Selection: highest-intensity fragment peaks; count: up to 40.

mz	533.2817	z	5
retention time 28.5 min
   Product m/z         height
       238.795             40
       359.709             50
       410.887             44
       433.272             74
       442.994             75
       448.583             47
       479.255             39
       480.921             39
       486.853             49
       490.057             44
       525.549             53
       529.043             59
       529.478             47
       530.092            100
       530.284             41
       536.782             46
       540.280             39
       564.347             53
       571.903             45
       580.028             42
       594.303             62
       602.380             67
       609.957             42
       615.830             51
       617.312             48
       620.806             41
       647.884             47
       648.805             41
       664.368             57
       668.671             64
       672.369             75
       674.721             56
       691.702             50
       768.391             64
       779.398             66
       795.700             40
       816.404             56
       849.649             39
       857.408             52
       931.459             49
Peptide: SLKDEDRIFTNLYGRHDWRLK, toss-up
Neutral mass: 2661.372 Da
Assigned peaks:
y4	602.380
y9²⁺	615.830
y9³⁺	410.887
y10²⁺	672.369
y10³⁺	448.583
b8²⁺	479.255
b10-H2O²⁺	594.303

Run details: Sampled organism(s): Mus musculus. The experiment did not involve protease digestion of the sample. Instrument of acquisition: timsTOF HT.